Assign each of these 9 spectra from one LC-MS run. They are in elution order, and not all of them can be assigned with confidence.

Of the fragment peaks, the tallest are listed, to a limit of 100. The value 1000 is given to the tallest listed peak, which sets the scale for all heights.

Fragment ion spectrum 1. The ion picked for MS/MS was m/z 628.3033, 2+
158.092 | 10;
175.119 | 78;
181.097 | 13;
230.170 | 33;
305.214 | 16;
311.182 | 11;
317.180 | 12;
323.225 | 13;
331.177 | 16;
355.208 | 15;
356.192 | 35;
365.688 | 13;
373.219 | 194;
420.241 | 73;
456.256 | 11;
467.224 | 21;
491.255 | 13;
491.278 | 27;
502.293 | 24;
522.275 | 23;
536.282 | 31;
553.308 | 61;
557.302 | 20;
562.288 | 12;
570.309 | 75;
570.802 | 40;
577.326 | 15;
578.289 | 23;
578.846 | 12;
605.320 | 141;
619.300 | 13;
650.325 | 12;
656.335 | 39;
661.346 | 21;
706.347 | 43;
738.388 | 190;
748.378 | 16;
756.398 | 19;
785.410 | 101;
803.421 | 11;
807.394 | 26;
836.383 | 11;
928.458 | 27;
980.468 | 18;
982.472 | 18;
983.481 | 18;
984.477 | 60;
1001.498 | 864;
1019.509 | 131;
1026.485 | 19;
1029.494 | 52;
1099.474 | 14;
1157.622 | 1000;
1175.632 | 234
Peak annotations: 158.092 -> y1-17; 175.119 -> y1; 305.214 -> cleaved tag; 355.208 -> y3-18; 356.192 -> y3-17; 373.219 -> y3; 420.241 -> b1; 456.256 -> y4-98; 491.278 -> b2; 553.308 -> y5-98; 577.326 -> a3; 605.320 -> b3; 619.300 -> precursor-18^2; 738.388 -> y7-98; 785.410 -> b5-98
Proposed peptides:
  (tmtpro)-DANPT(ph)PTR, firm, 99%
Modified residues: a TMTpro tag on the N-terminus and phosphorylation on T5
Chemical formula: C43[13C]7H84N13[15N]2O20P
Precursor mass error: -0.8 ppm
Share of listed intensity explained: 24%

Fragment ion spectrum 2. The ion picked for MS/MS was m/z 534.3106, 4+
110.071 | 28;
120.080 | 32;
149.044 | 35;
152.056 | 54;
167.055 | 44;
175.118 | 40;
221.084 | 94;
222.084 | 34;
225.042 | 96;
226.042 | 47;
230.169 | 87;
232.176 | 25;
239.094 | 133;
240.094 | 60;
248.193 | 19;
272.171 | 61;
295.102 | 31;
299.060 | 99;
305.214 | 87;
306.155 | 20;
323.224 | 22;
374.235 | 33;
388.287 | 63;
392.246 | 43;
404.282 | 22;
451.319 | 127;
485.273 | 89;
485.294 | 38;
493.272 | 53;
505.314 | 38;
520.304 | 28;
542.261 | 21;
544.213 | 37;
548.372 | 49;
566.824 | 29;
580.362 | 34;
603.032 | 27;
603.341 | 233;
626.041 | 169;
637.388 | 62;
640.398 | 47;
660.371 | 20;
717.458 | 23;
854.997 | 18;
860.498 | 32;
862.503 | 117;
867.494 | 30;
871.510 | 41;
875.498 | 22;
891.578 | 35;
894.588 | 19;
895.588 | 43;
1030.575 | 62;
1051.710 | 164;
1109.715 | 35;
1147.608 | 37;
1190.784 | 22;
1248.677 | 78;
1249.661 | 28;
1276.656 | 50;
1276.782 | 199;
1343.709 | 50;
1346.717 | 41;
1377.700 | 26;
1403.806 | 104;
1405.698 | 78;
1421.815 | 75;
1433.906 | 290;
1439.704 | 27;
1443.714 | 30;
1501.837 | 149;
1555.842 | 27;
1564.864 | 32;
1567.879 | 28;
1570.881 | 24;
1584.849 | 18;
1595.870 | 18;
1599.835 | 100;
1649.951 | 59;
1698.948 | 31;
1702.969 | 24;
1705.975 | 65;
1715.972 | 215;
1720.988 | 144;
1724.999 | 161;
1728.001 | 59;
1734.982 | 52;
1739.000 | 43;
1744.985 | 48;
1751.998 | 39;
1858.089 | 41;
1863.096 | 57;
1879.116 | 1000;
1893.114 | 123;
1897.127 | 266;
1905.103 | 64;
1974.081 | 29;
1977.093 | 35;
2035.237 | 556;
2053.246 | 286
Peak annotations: 305.214 -> cleaved tag; 392.246 -> b1; 451.319 -> y1; 493.272 -> b6-98^2; 520.304 -> b2; 542.261 -> b6^2; 603.341 -> b3-98; 717.458 -> y7^2; 1051.710 -> y4; 1190.784 -> y5-17; 1433.906 -> y7
Proposed peptides:
  (tmtpro)-SQT(ph)PERPAK(tmtpro)K(tmtpro), good, 90%
Modified residues: a TMTpro tag on the N-terminus, phosphorylation on T3, a TMTpro tag on K9 and a TMTpro tag on K10
Chemical formula: C72[13C]21H160N19[15N]6O28P
Precursor mass error: +0.2 ppm
Share of listed intensity explained: 14%

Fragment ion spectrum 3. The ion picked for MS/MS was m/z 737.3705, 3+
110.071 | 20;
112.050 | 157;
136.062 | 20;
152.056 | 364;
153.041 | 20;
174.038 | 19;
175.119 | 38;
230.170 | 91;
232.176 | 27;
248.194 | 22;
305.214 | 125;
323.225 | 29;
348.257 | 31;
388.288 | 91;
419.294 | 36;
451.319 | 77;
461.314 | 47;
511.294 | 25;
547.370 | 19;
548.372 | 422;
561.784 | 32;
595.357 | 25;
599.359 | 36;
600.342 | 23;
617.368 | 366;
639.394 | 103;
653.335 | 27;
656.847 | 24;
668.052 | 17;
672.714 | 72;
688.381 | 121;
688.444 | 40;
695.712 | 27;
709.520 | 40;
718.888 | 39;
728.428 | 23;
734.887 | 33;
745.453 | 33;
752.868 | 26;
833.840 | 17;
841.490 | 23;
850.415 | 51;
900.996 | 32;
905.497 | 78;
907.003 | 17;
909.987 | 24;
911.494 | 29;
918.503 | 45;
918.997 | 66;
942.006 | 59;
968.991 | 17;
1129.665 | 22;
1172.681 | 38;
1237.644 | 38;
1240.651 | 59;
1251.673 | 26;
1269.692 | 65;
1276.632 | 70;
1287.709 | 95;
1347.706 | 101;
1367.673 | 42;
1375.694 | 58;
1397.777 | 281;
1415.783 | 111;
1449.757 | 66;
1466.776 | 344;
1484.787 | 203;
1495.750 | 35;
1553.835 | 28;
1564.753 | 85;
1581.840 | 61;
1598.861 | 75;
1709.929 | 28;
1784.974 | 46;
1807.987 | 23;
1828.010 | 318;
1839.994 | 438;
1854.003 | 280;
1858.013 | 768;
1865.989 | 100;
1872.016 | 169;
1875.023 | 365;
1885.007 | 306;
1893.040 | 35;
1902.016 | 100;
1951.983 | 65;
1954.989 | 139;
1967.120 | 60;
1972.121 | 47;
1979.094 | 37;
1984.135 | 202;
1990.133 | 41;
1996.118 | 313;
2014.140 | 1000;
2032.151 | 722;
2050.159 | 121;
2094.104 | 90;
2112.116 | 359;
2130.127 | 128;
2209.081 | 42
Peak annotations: 305.214 -> cleaved tag; 451.319 -> y1; 461.314 -> b1; 548.372 -> y2; 617.368 -> b3-98; 745.453 -> y4-98; 1129.665 -> y7-98; 1269.692 -> b9-98; 1367.673 -> b9; 1564.753 -> b11-98
Proposed peptides:
  (tmtpro)-RSS(ph)PGNLRDQS(ph)PK(tmtpro), tentative, 60%
  (tmtpro)-RS(ph)SPGNLRDQS(ph)PK(tmtpro), speculative, 30%

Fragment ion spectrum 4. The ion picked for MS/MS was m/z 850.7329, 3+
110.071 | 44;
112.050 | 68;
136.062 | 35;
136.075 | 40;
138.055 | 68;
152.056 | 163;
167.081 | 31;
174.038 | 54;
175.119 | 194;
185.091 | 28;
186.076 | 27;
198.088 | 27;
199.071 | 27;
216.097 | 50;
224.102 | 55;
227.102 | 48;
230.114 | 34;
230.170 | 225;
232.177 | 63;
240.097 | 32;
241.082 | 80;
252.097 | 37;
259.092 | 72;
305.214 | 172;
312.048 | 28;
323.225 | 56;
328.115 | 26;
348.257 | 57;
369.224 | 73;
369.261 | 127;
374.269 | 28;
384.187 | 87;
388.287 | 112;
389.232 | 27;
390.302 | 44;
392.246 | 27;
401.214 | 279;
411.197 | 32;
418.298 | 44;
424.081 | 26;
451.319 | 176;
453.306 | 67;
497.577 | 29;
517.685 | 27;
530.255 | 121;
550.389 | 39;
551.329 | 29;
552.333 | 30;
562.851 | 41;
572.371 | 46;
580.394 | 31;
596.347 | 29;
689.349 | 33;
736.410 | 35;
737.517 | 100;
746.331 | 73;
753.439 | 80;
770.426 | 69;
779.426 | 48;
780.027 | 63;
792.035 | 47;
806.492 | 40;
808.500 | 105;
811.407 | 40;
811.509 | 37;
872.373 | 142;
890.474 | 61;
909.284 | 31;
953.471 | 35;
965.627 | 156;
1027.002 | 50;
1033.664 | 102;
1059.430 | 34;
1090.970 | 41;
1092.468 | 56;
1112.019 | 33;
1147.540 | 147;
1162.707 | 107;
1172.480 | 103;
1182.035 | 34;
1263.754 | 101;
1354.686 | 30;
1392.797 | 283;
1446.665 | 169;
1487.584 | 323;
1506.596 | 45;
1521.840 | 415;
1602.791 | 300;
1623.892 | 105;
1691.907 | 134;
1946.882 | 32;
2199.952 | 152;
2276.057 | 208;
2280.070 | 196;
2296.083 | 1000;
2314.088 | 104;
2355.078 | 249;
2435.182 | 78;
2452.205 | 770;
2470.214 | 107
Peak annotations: 175.119 -> y1; 305.214 -> cleaved tag; 384.187 -> y3-17; 390.302 -> a1; 401.214 -> y3; 418.298 -> b1; 530.255 -> y4; 746.331 -> y6; 872.373 -> y8-98; 965.627 -> b3; 1172.480 -> y11-98; 1487.584 -> y14-98
Proposed peptides:
  (tmtpro)-LK(tmtpro)DGEENGEGS(ph)SEEPER, firm, 98%
Modified residues: a TMTpro tag on the N-terminus, a TMTpro tag on K2 and phosphorylation on S11
Chemical formula: C89[13C]14H167N24[15N]4O44P
Precursor mass error: -0.4 ppm
Share of listed intensity explained: 17%

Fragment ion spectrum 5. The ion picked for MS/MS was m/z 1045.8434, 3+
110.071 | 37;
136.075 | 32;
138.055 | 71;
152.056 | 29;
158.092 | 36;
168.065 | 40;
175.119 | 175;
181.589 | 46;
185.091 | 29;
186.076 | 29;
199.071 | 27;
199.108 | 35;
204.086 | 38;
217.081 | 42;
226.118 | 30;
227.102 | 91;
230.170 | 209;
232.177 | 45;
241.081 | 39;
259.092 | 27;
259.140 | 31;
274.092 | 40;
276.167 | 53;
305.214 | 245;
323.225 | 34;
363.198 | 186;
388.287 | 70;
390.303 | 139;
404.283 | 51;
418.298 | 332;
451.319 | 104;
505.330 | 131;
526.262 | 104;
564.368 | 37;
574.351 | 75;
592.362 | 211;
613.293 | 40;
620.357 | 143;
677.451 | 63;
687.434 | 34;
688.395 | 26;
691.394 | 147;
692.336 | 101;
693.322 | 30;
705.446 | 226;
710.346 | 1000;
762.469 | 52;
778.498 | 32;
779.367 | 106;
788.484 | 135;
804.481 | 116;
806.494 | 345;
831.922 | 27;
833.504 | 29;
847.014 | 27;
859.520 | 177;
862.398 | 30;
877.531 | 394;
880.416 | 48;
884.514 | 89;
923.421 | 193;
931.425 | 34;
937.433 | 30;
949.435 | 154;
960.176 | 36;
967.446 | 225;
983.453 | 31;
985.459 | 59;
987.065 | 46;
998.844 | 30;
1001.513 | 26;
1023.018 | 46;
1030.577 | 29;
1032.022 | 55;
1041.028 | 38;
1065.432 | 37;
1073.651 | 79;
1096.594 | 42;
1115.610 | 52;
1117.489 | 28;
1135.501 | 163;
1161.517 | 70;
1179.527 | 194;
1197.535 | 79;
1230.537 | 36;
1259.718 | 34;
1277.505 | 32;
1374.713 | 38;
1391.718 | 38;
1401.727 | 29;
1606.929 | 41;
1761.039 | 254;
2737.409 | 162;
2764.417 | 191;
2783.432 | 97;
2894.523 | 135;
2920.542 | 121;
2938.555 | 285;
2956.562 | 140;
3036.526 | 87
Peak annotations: 136.075 -> imm(Y); 158.092 -> y1-17; 175.119 -> y1; 185.091 -> int PS; 259.140 -> y2-17; 276.167 -> y2; 305.214 -> cleaved tag; 363.198 -> y3; 390.303 -> a1; 418.298 -> b1; 505.330 -> b2; 526.262 -> y4; 564.368 -> a3; 574.351 -> b3-18; 592.362 -> b3; 613.293 -> y5; 677.451 -> a4; 687.434 -> b4-18; 692.336 -> y6-18; 693.322 -> y6-17; 705.446 -> b4; 710.346 -> y6; 778.498 -> a5; 779.367 -> y7-98; 788.484 -> b5-18; 806.494 -> b5; 859.520 -> b6-18; 877.531 -> b6; 880.416 -> y8-98; 967.446 -> y9-98; 987.065 -> b14-98^2; 1030.577 -> b15-98^2; 1065.432 -> y9; 1073.651 -> b8; 1179.527 -> y11-98; 1259.718 -> b10; 1277.505 -> y11; 1761.039 -> b12-98
Proposed peptides:
  (tmtpro)-LSSLTAPVGEK(tmtpro)S(ph)PDSTS(ph)PSYSTR, firm, 98%
Modified residues: a TMTpro tag on the N-terminus, a TMTpro tag on K11, phosphorylation on S12 and phosphorylation on S17
Chemical formula: C116[13C]14H215N29[15N]4O51P2
Precursor mass error: +0.4 ppm
Share of listed intensity explained: 56%

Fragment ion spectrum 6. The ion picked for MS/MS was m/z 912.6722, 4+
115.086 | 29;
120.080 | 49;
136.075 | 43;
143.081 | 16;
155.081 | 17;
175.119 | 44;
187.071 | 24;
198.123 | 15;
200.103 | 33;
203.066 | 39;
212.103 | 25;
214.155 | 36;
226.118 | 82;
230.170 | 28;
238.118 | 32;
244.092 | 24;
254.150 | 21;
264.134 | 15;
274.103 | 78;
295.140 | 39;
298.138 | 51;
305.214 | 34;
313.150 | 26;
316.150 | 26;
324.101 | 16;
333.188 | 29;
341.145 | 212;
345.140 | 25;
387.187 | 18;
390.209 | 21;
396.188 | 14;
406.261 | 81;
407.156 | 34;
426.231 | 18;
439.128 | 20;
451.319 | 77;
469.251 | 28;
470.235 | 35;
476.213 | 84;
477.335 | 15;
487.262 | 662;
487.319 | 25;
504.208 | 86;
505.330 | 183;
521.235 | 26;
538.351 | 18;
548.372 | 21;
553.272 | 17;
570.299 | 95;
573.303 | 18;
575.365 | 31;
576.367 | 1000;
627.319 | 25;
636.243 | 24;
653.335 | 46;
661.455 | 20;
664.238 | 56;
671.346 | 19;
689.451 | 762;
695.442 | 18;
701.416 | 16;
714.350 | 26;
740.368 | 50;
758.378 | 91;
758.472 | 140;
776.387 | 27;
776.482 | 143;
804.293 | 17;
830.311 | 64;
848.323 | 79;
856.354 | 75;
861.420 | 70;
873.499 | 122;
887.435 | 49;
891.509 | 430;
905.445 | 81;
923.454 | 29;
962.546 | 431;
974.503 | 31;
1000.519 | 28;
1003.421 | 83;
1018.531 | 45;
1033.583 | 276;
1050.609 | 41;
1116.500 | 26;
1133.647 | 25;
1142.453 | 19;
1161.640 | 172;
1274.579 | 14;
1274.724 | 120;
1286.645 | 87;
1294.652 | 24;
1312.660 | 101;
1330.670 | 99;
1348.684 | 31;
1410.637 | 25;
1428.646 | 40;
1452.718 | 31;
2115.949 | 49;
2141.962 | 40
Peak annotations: 115.086 -> int AA-28; 120.080 -> imm(F); 136.075 -> imm(Y); 143.081 -> int AA; 155.081 -> int PG; 175.119 -> y1; 187.071 -> int DA; 198.123 -> int PQ-28; 200.103 -> int AQ; 203.066 -> int SD; 212.103 -> int PGG; 226.118 -> int PQ; 244.092 -> int QD; 274.103 -> int SDA; 298.138 -> int ISD-18; 305.214 -> cleaved tag; 313.150 -> int PGGT; 316.150 -> int ISD; 324.101 -> int YC(cam); 333.188 -> y3; 341.145 -> int PQD; 345.140 -> int SDAA; 387.187 -> int AISD; 390.209 -> y4; 406.261 -> b1; 407.156 -> int QDY; 426.231 -> int PGGTL; 439.128 -> int DYC(cam); 469.251 -> y5-18; 470.235 -> y5-17; 477.335 -> a2; 487.262 -> y5; 487.319 -> b2-18; 504.208 -> int PQDY; 505.330 -> b2; 548.372 -> a3; 570.299 -> y6-98; 573.303 -> int PGGTLF; 576.367 -> b3; 661.455 -> a4; 664.238 -> int PQDYC(cam); 671.346 -> y7-98; 689.451 -> b4; 758.378 -> y8-98; 758.472 -> b5-18; 776.482 -> b5; 856.354 -> y8; 873.499 -> b6-18; 891.509 -> b6; 905.445 -> y9-98; 962.546 -> b7; 1003.421 -> y9; 1018.531 -> y10-98; 1033.583 -> b8; 1116.500 -> y10; 1133.647 -> a9; 1161.640 -> b9; 1274.579 -> y12; 1274.724 -> b10; 1330.670 -> y14-98; 1410.637 -> y14-18; 1428.646 -> y14
Proposed peptides:
  (tmtpro)-TVAISDAAQLPQDYC(cam)TT(ph)PGGTLFSTT(ph)PGGTR, fair, 65%
  (tmtpro)-TVAISDAAQLPQDYC(cam)T(ph)TPGGTLFSTT(ph)PGGTR, speculative, 15%
  (tmtpro)-TVAISDAAQLPQDY(ph)C(cam)TTPGGTLFSTT(ph)PGGTR, speculative, 10%

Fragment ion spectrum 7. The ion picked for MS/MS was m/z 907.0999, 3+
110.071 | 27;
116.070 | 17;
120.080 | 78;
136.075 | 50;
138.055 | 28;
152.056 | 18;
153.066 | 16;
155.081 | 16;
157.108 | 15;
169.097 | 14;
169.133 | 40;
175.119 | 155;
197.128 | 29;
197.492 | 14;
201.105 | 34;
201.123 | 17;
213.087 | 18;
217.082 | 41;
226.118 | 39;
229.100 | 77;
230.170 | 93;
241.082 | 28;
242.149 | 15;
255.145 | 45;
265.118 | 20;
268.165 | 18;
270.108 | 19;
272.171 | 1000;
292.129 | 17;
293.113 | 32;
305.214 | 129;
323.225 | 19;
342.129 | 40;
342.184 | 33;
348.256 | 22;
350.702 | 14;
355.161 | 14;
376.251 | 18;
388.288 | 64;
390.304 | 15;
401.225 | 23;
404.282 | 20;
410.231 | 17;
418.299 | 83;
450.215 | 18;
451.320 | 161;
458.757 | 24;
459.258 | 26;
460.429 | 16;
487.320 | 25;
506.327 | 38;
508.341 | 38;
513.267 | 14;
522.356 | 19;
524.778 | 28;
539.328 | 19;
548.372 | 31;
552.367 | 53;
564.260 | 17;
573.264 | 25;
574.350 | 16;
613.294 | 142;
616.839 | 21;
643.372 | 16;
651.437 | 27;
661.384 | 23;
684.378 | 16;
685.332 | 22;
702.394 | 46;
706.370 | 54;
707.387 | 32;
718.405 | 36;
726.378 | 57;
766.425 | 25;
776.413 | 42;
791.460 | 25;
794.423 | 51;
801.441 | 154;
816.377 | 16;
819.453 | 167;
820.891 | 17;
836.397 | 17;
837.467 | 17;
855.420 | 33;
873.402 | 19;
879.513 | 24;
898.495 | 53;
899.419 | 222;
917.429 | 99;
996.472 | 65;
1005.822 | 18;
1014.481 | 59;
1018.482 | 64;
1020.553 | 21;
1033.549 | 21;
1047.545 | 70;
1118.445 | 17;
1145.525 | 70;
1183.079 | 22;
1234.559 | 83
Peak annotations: 136.075 -> imm(Y); 157.108 -> y1-18; 175.119 -> y1; 201.105 -> int PM-28; 213.087 -> int DP; 217.082 -> int SE; 229.100 -> int PM; 242.149 -> int LAG; 255.145 -> y2-17; 265.118 -> int EY-28; 272.171 -> y2; 293.113 -> int EY; 305.214 -> cleaved tag; 342.129 -> int PED; 342.184 -> int PML; 390.304 -> a1; 418.299 -> b1; 487.320 -> b2-98; 574.350 -> b3-98; 613.294 -> y5; 661.384 -> b4-98; 718.405 -> b5-98; 726.378 -> y6; 816.377 -> b5; 819.453 -> b6-98; 855.420 -> y7; 899.419 -> b6-18; 917.429 -> b6; 996.472 -> b7-18; 1014.481 -> b7; 1018.482 -> y8; 1047.545 -> b8-98; 1145.525 -> b8; 1234.559 -> y10
Proposed peptides:
  (tmtpro)-LS(ph)SSGTPMLAGVSEYELPEDPR, tentative, 50%
  (tmtpro)-LSS(ph)SGTPMLAGVSEYELPEDPR, speculative, 30%
  (tmtpro)-LSSS(ph)GTPMLAGVSEYELPEDPR, speculative, 20%

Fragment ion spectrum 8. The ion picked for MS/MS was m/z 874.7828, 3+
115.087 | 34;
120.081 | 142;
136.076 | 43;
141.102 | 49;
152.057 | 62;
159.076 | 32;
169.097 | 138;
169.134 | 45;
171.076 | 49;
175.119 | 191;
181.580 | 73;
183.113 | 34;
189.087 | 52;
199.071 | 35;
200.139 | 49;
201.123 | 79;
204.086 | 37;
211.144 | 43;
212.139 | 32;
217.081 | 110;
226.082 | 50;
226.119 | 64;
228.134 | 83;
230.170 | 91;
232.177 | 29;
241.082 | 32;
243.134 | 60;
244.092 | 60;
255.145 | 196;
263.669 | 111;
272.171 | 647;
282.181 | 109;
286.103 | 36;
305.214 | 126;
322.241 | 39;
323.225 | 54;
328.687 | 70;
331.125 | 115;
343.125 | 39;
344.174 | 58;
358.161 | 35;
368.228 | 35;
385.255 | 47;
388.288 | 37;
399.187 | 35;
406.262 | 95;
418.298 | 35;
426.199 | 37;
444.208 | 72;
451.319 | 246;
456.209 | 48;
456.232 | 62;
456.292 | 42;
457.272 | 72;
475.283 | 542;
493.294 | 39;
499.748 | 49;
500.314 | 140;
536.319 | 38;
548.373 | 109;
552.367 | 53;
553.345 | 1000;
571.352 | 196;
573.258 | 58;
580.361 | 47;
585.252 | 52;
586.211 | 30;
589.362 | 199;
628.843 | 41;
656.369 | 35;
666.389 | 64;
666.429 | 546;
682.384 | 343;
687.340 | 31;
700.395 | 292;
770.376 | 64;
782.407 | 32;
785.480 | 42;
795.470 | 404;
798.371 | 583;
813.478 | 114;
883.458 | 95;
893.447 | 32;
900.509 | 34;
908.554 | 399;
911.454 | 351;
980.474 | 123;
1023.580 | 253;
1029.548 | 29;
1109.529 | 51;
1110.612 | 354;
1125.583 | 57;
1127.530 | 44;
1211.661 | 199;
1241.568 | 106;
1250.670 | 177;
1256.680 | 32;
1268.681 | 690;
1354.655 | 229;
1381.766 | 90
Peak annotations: 141.102 -> int PA-28; 159.076 -> int GT; 169.097 -> int PA; 171.076 -> int TS-18; 175.119 -> y1; 183.113 -> int LS-18; 189.087 -> int TS; 199.071 -> int SE-18; 200.139 -> int NL-28; 201.123 -> int LS; 211.144 -> int LP; 217.081 -> int SE; 226.082 -> int EN-18; 226.119 -> int PQ; 228.134 -> int NL; 243.134 -> int LE; 244.092 -> int EN; 255.145 -> y2-17; 272.171 -> y2; 282.181 -> int LPA; 305.214 -> cleaved tag; 331.125 -> int SEN; 358.161 -> int DLE; 368.228 -> y3-17; 385.255 -> y3; 406.262 -> b1; 444.208 -> int LSEN; 456.292 -> y4; 475.283 -> b2-98; 536.319 -> y5-17; 553.345 -> y5; 573.258 -> b2; 666.429 -> y6; 682.384 -> y13-18^2; 700.395 -> b4-98; 770.376 -> a4; 795.470 -> y7; 798.371 -> b4; 813.478 -> b5-98; 883.458 -> a5; 893.447 -> b5-18; 900.509 -> b6-98; 908.554 -> y8; 911.454 -> b5; 980.474 -> b6-18; 1023.580 -> y9; 1029.548 -> b7-98; 1110.612 -> y10; 1127.530 -> b7; 1211.661 -> y11; 1241.568 -> b8; 1250.670 -> y12-18; 1256.680 -> b9-98; 1268.681 -> y12; 1354.655 -> b9; 1381.766 -> y13
Proposed peptides:
  (tmtpro)-TS(ph)PQLSENLGTSDLELPAIPR, firm, 99%
Modified residues: a TMTpro tag on the N-terminus and phosphorylation on S2
Chemical formula: C104[13C]7H186N27[15N]2O41P
Precursor mass error: -0.3 ppm
Share of listed intensity explained: 78%

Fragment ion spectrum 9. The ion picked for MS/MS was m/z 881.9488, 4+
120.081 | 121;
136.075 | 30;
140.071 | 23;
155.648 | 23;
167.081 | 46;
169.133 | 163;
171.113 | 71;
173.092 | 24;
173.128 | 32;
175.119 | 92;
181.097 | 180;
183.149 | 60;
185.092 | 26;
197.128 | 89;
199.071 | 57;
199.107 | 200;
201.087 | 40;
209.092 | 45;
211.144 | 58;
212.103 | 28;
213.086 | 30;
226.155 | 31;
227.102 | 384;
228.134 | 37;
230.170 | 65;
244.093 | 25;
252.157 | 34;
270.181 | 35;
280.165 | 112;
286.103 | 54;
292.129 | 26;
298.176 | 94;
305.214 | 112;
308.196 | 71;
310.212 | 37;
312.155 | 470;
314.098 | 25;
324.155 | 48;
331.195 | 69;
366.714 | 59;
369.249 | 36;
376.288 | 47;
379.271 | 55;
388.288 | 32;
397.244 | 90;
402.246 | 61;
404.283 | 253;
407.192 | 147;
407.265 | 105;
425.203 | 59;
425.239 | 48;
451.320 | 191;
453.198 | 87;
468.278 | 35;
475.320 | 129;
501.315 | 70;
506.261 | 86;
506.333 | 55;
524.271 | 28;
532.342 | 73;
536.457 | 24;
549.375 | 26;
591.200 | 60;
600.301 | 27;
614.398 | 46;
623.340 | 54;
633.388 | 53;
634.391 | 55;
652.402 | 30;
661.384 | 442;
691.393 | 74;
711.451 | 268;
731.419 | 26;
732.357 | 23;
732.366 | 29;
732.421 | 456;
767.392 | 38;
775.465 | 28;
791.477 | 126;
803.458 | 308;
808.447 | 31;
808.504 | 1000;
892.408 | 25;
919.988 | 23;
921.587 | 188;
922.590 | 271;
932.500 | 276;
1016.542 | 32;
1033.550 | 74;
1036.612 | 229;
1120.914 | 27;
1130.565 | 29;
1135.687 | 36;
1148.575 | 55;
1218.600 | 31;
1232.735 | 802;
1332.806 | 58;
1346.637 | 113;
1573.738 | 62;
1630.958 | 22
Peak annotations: 169.133 -> int VP-28; 171.113 -> int PT-28; 173.092 -> int EA-28; 175.119 -> y1; 181.097 -> int PT-18; 183.149 -> int LP-28; 197.128 -> int VP; 199.107 -> int PT; 201.087 -> int EA; 209.092 -> int EP-18; 211.144 -> int LP; 227.102 -> int EP; 228.134 -> int VQ; 280.165 -> int PTV-18; 298.176 -> int PTV; 305.214 -> cleaved tag; 308.196 -> int LPP; 310.212 -> int PLV; 312.155 -> int PVD; 324.155 -> int PEP; 376.288 -> a1; 397.244 -> int PTVV; 402.246 -> y3; 404.283 -> b1; 407.265 -> int PPLV; 425.203 -> int PEPT; 425.239 -> int PVDL; 453.198 -> int EPEP; 475.320 -> b2; 501.315 -> y4; 506.333 -> int PPLVV; 524.271 -> int PEPTV; 532.342 -> b3; 614.398 -> y5; 623.340 -> int PEPTVV; 633.388 -> a4; 634.391 -> int PPLVVQ; 661.384 -> b4; 711.451 -> y6; 732.421 -> b5; 775.465 -> a6; 791.477 -> y7-17; 803.458 -> b6; 808.504 -> y7; 921.587 -> y8; 932.500 -> b7; 1033.550 -> b8; 1036.612 -> y9; 1130.565 -> b9-18; 1135.687 -> y10; 1148.575 -> b9; 1232.735 -> y11; 1346.637 -> b11-98
Proposed peptides:
  (tmtpro)-VAGEAAETDS(ph)EPEPEPTVVPVDLPPLVVQR, fair, 75%
  (tmtpro)-VAGEAAETDSEPEPEPT(ph)VVPVDLPPLVVQR, speculative, 25%

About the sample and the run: Material from Mus musculus was analysed. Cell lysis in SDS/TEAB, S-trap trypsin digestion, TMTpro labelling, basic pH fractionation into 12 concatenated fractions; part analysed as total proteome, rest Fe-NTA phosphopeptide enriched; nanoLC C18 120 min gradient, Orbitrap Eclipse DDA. Conditions of this sample: material: chondrocytes; extract: phosphopeptide enriched (Fe-NTA); fraction: 04. Digested with trypsin.